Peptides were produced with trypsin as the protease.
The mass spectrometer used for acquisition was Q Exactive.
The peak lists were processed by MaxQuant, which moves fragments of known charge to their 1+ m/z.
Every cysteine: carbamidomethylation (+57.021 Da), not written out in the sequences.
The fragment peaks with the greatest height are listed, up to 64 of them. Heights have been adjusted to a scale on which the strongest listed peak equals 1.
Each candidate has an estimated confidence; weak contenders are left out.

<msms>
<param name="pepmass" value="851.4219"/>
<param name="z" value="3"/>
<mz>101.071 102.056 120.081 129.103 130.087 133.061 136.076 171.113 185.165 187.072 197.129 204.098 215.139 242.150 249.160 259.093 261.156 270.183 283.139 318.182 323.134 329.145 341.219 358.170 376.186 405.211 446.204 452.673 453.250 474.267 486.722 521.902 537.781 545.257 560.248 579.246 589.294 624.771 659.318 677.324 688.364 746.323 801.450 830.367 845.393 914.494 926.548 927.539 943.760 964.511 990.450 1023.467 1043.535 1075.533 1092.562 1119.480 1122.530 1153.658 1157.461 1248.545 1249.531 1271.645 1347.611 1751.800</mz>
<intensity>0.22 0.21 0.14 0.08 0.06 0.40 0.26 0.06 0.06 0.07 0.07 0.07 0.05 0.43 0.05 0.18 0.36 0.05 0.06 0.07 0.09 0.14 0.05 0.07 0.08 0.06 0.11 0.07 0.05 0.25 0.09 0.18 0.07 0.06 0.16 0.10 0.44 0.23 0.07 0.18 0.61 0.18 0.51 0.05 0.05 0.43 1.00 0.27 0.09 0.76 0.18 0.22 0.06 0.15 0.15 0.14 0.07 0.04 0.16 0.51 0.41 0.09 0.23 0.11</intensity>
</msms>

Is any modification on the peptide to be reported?
Yes. Reportable: cyclisation to pyroglutamate on the N-terminus.

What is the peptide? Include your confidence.
(pyro)-QNPPKEPSEEEVLQYIVDNVNK
Est. probability: 99%

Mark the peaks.
261.156: y2 +NK
474.267: y4 +NV
589.294: y5 +D
688.364: y6 +V
801.450: y7 +I
964.511: y8 +Y
1092.562: y9 +Q
323.134: b3 +(pyro)-QNP
677.324: b6 +PKE
990.450: b9 +PSE
1119.480: b10 +E
560.248: b10 2+
1248.545: b11 +E
624.771: b11 2+
1347.611: b12 +V
1751.800: b15 +LQY
129.103: y1-H2O
130.087: y1-NH3
1075.533: y9-NH3
537.781: y9-H2O 2+
659.318: b6-H2O
486.722: b9-H2O 2+
242.150: int. LQ
259.093: int. EE
329.145: int. VDN
341.219: int. VLQ
405.211: int. LQY
101.071: immonium Q
102.056: immonium E
136.076: immonium Y

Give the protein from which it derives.
C2H2-type domain-containing protein (Tb10.70.5020, Q38BY1), residues 3 to 24.

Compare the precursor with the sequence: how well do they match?
m/z (calc) = 851.4220; error = -0.1 ppm.

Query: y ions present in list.
y2, y4, y5, y6, y7, y8 and y9.

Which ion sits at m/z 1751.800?
The peak at m/z 1751.800 comes from b15, that is, the first 15 residues (QNPPKEPSEEEVLQY), charge 1+.